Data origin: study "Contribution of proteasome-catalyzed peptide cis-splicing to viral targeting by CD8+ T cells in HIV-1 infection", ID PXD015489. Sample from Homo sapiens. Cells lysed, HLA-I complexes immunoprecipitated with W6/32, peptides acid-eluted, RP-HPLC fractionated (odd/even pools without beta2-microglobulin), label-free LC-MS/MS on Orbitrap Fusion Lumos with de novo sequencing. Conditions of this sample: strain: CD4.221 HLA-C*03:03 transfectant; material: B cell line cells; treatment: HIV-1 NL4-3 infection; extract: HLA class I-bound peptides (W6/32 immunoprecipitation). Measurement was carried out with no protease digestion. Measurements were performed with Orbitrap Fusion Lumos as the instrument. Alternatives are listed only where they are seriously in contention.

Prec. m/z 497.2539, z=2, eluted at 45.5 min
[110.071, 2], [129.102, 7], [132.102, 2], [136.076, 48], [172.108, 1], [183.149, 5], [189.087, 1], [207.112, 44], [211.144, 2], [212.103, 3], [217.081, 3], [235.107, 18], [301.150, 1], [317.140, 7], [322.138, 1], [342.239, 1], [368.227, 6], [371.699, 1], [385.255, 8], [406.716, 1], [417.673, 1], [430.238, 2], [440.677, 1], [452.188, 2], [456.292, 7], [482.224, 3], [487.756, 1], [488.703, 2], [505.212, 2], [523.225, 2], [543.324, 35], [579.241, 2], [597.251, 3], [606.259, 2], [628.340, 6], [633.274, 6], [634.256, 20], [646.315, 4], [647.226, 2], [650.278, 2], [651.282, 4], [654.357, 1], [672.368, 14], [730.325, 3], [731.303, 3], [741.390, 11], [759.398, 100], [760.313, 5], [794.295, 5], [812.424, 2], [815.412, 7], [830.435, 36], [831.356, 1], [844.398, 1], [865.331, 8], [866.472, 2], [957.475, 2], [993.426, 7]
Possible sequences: {"YASESAPRL": "confident"}
Modified residues: none
Formula: C43H68N12O15
Theoretical neutral mass: 992.4927 Da
Precursor error: +0.5 ppm
Intensity explained: 71%
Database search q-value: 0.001
Organism: Homo sapiens
Order not shown by the fragments: P7-R8
Assigned peaks: y7 (759.398) | immonium Y (136.076) | a2 (207.112) | y8 (830.435) | y5 (543.324) | b2 (235.107) | y6 (672.368) | y7-H2O (741.390) | y3 (385.255) | y4 (456.292) | y3-NH3 (368.227) | SE internal (217.081) | y1 (132.102) | y8-H2O (812.424) | SE-CO internal (189.087) | b8-H2O (844.398) | y8-H2O^2 (406.716) | y6-H2O (654.357) | b3 (322.138)